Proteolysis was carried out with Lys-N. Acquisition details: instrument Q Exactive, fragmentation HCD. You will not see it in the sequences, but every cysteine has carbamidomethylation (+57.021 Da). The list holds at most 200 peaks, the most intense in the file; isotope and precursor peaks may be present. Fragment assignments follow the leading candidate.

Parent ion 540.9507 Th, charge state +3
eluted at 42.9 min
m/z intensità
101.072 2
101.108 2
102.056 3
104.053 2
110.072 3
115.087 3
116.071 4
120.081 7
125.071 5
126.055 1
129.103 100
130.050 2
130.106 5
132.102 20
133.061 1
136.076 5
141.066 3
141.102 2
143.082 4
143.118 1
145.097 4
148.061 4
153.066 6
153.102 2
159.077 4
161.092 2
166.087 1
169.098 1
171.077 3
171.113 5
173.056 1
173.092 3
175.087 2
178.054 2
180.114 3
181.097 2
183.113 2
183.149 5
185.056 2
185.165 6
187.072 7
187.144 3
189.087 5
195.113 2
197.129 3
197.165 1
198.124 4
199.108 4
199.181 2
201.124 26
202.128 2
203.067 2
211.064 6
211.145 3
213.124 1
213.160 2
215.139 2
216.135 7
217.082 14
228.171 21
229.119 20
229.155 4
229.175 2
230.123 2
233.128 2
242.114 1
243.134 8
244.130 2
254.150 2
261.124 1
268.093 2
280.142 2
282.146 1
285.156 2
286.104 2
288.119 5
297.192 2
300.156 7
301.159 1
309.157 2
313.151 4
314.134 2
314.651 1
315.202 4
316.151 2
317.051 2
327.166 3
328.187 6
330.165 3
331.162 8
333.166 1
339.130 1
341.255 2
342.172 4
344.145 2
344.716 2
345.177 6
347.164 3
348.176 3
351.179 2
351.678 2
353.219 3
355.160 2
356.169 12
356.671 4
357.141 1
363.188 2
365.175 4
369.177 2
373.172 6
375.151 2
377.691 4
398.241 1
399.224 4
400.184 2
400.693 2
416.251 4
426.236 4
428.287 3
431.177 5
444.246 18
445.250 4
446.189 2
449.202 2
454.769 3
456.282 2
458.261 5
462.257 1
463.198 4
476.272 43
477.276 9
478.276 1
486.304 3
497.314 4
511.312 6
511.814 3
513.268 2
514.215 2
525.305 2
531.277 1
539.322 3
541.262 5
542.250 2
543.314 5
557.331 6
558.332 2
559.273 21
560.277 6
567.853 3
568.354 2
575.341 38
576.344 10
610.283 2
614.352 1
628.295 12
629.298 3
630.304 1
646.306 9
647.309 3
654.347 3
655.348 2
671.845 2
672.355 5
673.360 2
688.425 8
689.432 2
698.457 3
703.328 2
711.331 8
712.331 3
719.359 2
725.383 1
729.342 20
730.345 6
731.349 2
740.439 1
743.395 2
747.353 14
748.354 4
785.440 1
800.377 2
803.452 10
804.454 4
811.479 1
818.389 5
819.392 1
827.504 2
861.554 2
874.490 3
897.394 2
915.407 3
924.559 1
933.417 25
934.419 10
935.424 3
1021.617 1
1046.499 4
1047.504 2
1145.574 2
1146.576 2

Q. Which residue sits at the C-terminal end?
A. Leucine or isoleucine (L/I).

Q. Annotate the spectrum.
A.
* 132.10 = y1+
* 348.18 = y3+
* 476.27 = y4+
* 575.34 = y5+
* 688.43 = y6+
* 344.72 = y6++
* 803.45 = y7+
* 874.49 = y8+
* 216.14 = b2+
* 331.16 = b3+
* 166.09 = b3++
* 444.25 = b4+
* 559.27 = b5+
* 280.14 = b5++
* 646.31 = b6+
* 747.35 = b7+
* 818.39 = b8+
* 933.42 = b9+
* 1046.50 = b10+
* 1145.57 = b11+
* 243.13 = y2-H2O+
* 330.17 = y3-H2O+
* 458.26 = y4-H2O+
* 557.33 = y5-H2O+
* 785.44 = y7-H2O+
* 198.12 = b2-H2O+
* 199.11 = b2-NH3+
* 313.15 = b3-H2O+
* 314.13 = b3-NH3+
* 426.24 = b4-H2O+
* 628.30 = b6-H2O+
* 314.65 = b6-H2O++
* 729.34 = b7-H2O+
* 365.18 = b7-H2O++
* 800.38 = b8-H2O+
* 400.69 = b8-H2O++
* 915.41 = b9-H2O+
* 671.85 = b13-H2O++
* 101.11 = a1+
* 416.25 = a4+
* 531.28 = a5+
* 719.36 = a7+
* 145.10 = internal TA-CO
* 159.08 = internal AD-CO
* 161.09 = internal ST-CO
* 171.08 = internal ST-H2O
* 173.09 = internal TA
* 185.06 = internal SD-H2O
* 185.17 = internal LV-CO
* 187.07 = internal AD
* 189.09 = internal ST
* 201.12 = internal DL-CO
* 203.07 = internal SD
* 213.16 = internal LV
* 217.08 = internal SE
* 228.17 = internal VK
* 229.12 = internal DL
* 288.12 = internal TAD
* 297.19 = internal VKS-H2O
* 300.16 = internal ADL
* 315.20 = internal VKS
* 316.15 = internal SDL
* 327.17 = internal KSE-H2O
* 328.19 = internal DLV
* 341.26 = internal LVK
* 344.15 = internal DLD
* 345.18 = internal KSE
* 375.15 = internal DSTA
* 399.22 = internal ADLV
* 428.29 = internal LVKS
* 431.18 = internal SDLD
* 456.28 = internal DLVK
* 102.06 = immonium E
* 202.13 = internal DL-CO isotope
* 229.18 = internal VK isotope
* 230.12 = internal DL isotope
* 301.16 = internal ADL isotope
* 445.25 = b4+ isotope
* 477.28 = y4+ isotope
* 478.28 = y4+ 2nd isotope
* 558.33 = y5-H2O+ isotope
* 560.28 = b5+ isotope
* 576.34 = y5+ isotope
* 629.30 = b6-H2O+ isotope
* 630.30 = b6-H2O+ 2nd isotope
* 647.31 = b6+ isotope
* 689.43 = y6+ isotope
* 730.35 = b7-H2O+ isotope
* 731.35 = b7-H2O+ 2nd isotope
* 748.35 = b7+ isotope
* 804.45 = y7+ isotope
* 819.39 = b8+ isotope
* 934.42 = b9+ isotope
* 935.42 = b9+ 2nd isotope
* 1047.50 = b10+ isotope
* 1146.58 = b11+ isotope

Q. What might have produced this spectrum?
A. KSDLDSTADLVKSEL (confident)

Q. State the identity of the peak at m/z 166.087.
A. Assignment for m/z 166.087: b3++, i.e. the first 3 residues (KSD), charge 2+.